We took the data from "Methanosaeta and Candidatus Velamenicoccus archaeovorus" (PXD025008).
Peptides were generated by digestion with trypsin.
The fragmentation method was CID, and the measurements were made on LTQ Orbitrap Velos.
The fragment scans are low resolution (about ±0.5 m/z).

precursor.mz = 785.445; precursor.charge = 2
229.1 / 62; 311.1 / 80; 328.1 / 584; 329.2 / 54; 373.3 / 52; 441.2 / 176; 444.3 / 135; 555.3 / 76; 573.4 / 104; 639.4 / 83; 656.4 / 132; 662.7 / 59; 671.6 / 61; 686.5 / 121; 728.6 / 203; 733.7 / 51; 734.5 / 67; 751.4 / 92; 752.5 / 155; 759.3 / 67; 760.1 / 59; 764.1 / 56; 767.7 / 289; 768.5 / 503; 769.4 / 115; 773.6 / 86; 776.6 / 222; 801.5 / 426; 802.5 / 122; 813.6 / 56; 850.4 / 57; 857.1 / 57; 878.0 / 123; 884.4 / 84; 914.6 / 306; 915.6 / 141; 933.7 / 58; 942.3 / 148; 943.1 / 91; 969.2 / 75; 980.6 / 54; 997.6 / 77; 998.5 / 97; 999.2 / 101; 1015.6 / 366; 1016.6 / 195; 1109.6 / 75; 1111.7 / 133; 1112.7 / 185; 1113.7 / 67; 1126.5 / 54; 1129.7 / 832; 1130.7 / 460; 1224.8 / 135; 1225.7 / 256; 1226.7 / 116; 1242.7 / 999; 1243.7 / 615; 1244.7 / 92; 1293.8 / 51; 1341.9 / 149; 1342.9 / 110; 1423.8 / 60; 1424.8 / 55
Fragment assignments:
y3 +LLK: 373.3
y4 +A: 444.3
y5 +E: 573.4
y6 +L: 686.5
y7 +D: 801.5
y8 +L: 914.6
y9 +T: 1015.6
y10 +N: 1129.7
y11 +L: 1242.7
y12 +V: 1341.9
y12++: 671.6
y13++ +N: 728.6
b2 +NN: 229.1
b3 +V: 328.1
b4 +L: 441.2
b6 +NT: 656.4
b8 +LD: 884.4
b10 +LE: 1126.5
b13 +ALL: 1423.8
y9-NH3: 998.5
y10-H2O: 1111.7
y10-NH3: 1112.7
y11-H2O: 1224.8
y11-NH3: 1225.7
b3-NH3: 311.1
b6-NH3: 639.4
b7-H2O: 751.4
b7-NH3: 752.5
b9-NH3: 980.6
b10-NH3: 1109.6
b12-NH3: 1293.8
precursor-H2O++: 776.6
y7 isotope: 802.5
y8 isotope: 915.6
y9 isotope: 1016.6
y10-NH3 isotope: 1113.7
y10 isotope: 1130.7
y11-NH3 isotope: 1226.7
y11 isotope: 1243.7
y12 isotope: 1342.9
b13 isotope: 1424.8
Ranking: {"NNVLNTLDLEALLK": "high"}
Molecular formula: C69H120N18O23 | Calculated monoisotopic mass: 1568.8774 Da | Intensity explained: 78% | Cleavages seen: 12 of 13 | Observed mass: 1568.875 Da | Residues the ladder does not order: none